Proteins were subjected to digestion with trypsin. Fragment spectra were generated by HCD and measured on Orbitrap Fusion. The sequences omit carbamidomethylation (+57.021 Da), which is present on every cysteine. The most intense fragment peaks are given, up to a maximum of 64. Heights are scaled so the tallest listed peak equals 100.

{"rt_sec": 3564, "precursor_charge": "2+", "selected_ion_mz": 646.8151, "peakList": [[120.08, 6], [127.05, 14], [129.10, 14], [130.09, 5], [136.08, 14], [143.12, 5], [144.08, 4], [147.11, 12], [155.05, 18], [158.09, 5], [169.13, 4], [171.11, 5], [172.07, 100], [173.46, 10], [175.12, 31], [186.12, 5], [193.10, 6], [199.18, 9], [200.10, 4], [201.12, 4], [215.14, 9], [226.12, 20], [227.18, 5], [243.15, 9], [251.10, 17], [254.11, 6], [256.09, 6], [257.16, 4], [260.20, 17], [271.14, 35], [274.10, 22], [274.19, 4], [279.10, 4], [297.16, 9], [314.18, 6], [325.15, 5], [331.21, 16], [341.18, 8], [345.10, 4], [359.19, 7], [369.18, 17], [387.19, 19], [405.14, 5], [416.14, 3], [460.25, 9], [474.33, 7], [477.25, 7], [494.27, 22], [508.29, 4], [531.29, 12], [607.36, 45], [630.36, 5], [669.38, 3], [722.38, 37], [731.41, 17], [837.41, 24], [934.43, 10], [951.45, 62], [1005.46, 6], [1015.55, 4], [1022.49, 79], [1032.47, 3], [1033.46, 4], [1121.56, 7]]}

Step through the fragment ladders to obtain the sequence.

Taking the precursor at m/z 646.8151 with its charge of 2+, we get a neutral mass of 1291.616 Da.

y ions: C-terminus first, starting mass water plus a proton (19.018):
y1 175.12: +156.10 = R
y2 274.19: +99.07 = V
y3 331.21: +57.02 = G
y4 494.27: +163.06 = Y
y5 607.36: +113.09 = L/I
y6 722.38: +115.02 = D
y7 837.41: +115.03 = D
y8 951.45: +114.04 = N
y9 1022.49: +71.04 = A
y10 1121.56: +99.07 = V
Step from the last y ion to MH+: 171.06 = perhaps G + N (order unknown)

b-ion ladder, read starting at the N-terminus, from a single proton (1.007):
b2 172.07: +171.06 = perhaps G + N (order unknown)
b3 271.14: +99.07 = V

These steps get as far as <171.06>VANDDLYGVR, leaving the gaps open. Leu and Ile weigh the same, so both are written L.

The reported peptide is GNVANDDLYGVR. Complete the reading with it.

- GN: calculated 171.064, observed 171.06
Its calculated mass is 1291.616 Da, and the precursor gives 1291.616.

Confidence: very strong, 99%
Marked peaks: b2 = 172.07; y9 = 1022.49; y8 = 951.45; y5 = 607.36; y6 = 722.38; b3 = 271.14; y1 = 175.12; y7 = 837.41; y4 = 494.27; b2-NH3 = 155.05; y3 = 331.21; immonium Y = 136.08; y8-NH3 = 934.43; a3 = 243.15; y4-NH3 = 477.25; y10 = 1121.56; y9-NH3 = 1005.46; b3-NH3 = 254.11; y3-NH3 = 314.18; int(VA-CO) = 143.12; b4-NH3 = 325.15; int(VA) = 171.11; y1-NH3 = 158.09; a2 = 144.08; int(NDD) = 345.10; y2 = 274.19; y2-NH3 = 257.16; int(ANDD) = 416.14